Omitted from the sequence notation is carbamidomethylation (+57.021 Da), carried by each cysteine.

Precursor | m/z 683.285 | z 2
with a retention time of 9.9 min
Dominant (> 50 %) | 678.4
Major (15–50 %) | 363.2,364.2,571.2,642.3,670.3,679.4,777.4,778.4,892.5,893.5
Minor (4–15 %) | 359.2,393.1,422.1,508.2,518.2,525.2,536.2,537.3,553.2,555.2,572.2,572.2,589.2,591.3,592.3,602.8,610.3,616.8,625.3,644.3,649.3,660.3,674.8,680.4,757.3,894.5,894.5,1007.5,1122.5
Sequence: ENDDDVSDITDK
P(correct): 99%
Mods: none
Formula: C53H84N14O28
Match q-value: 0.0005
Protein match: Sphingolipid long chain base-responsive protein PIL1 (PIL1, P53252)
Location: 92-103
Neutral mass: 1364.555 Da
Termini: one end was not made by the enzyme
Order not shown by the fragments: E1-N2, D8-I9, T10-K12
Peaks accounted for: b3 at 359.2; y3 at 363.2; b5-H2O at 571.2; b5 at 589.2; y5 at 591.3; a6 or y6-H2O at 660.3; b6-H2O at 670.3; y6 at 678.4; y6 iso1 at 679.4; b7-H2O at 757.3; y7 at 777.4; y7 iso1 at 778.4; y8 at 892.5; y8 iso1 at 893.5; y9 at 1007.5; y10 at 1122.5

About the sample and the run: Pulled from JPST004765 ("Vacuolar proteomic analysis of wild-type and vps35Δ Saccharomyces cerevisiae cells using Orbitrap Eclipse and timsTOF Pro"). The origin of the sample is Saccharomyces cerevisiae. Vacuoles isolated from stationary-phase yeast cells; label-free LC-MS/MS acquired on Orbitrap Eclipse and timsTOF Pro for cross-validation. Experimental condition: strain: BY4741; material: isolated vacuoles; genotype: vps35 deletion; time: stationary phase. The digest was prepared with trypsin. Fragment tolerance: 0.5 m/z.